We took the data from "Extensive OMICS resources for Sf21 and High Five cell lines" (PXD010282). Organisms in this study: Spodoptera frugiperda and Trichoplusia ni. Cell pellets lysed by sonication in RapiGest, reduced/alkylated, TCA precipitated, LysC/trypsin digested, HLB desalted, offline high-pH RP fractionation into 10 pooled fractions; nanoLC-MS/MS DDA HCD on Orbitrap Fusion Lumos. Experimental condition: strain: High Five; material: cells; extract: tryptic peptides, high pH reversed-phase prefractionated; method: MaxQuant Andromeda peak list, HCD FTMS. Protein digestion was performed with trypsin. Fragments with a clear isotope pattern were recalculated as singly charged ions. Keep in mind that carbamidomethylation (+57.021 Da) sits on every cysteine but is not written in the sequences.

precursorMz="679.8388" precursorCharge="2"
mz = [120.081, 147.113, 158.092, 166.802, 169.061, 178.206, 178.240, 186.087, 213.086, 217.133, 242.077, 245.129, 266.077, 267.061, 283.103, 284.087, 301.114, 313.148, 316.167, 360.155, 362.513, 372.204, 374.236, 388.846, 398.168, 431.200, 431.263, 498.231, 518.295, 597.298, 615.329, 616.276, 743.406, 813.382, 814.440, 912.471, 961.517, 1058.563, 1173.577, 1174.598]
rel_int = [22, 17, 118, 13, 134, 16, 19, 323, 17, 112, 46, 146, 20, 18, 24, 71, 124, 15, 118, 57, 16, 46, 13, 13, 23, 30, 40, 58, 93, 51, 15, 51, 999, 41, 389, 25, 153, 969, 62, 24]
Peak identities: y1 147.113, y3 374.236, y4 431.263, y5 518.295, y7 743.406, y7^2 372.204, y8 814.440, y9 961.517, y10 1058.563, y11 1173.577, b2 186.087, b3 301.114, b4 398.168, b6 616.276, b2-17 169.061, b3-18 283.103, b3-17 284.087, a2 158.092, DP internal 213.086, PF-28 internal 217.133, PF internal 245.129, PFA internal 316.167, DPF internal 360.155, PQSGQ internal 498.231, PQSGQV internal 597.298, imm F 120.081
Match: NADPFAPQSGQVK [very high, 99%]
Monoisotopic mass: 1357.6626 Da | Precursor mass error: +0.3 ppm | Share of listed intensity explained: 93% | Backbone bonds with an ion: 9 of 12 | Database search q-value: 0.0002 | Protein: Epidermal growth factor receptor substrate 15-like 1 (LOC113501223, A0A7E5WBN4) | Organism: Trichoplusia ni | Observed mass: 1357.663 Da | Order taken from the database: N1-A2, P7-Q8, Q11-V12